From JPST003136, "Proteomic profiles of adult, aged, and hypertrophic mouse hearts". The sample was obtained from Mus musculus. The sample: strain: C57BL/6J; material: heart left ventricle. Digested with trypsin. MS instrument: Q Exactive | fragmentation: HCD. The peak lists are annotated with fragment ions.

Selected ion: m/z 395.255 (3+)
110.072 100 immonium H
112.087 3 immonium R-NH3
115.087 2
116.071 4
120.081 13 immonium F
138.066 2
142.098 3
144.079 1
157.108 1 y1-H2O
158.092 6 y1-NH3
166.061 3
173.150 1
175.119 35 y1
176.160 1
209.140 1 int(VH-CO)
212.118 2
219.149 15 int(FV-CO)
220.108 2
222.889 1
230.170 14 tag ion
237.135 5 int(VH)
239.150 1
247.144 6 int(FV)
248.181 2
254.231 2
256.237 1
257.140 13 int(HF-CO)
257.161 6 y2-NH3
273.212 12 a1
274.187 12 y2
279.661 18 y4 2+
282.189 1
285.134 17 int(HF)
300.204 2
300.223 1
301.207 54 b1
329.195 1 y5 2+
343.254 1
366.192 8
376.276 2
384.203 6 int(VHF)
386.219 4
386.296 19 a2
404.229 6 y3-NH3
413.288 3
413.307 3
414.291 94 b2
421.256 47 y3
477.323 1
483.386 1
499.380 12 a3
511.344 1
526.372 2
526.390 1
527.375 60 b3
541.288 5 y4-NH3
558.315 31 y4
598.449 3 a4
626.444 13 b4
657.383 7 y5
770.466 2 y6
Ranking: {"(tmt)-ALLVHFVR": "99%"}
Molecular formula: C54[13C]4H95N14[15N]O11 | Theoretical neutral mass: 1182.7440 Da | Explained intensity: 91% | Bond coverage: 7 of 7 | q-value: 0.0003 | Protein match: Obscurin (Obscn, A2AAJ9) | Position in protein: 3791-3798 | Protein's organism: Mus musculus | Neutral mass: 1182.743 Da | Order not shown by the fragments: none